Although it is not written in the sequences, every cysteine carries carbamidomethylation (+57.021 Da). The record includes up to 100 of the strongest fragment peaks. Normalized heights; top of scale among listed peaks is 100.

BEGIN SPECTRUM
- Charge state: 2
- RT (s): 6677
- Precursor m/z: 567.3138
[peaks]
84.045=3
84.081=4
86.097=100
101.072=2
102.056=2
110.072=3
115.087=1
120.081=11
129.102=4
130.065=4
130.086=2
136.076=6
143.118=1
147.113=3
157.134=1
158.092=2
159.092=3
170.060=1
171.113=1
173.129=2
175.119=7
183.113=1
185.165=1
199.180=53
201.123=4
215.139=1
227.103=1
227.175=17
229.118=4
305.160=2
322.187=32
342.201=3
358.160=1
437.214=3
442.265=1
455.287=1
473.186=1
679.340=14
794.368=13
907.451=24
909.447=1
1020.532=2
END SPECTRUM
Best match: LILDIEDFR
Conf.: 0.99
Theoretical neutral mass: 1132.6128 Da
Precursor error: +0.2 ppm
Share of listed intensity explained: 87%
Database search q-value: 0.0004
Order not shown by the fragments: I5-E6
Fragment assignments:
84.05,immonium E-18
86.10,immonium L/I
102.06,immonium E
120.08,immonium F
158.09,y1-17
175.12,y1
199.18,a2
201.12,internal-LD-28
227.18,b2
229.12,internal-LD
305.16,y2-17
322.19,y2
342.20,internal-ILD
358.16,internal-DIE
437.21,y3
455.29,b4
473.19,internal-DIED
679.34,y5
794.37,y6
907.45,y7
1020.53,y8

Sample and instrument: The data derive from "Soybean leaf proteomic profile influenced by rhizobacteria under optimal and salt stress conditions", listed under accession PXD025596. Taxonomy: Glycine max. Sample details: material: leaf; setting: growth chamber, vermiculite; time: 28 days after planting. Enzymatic digestion was performed using trypsin. Instrument used: Q Exactive HF.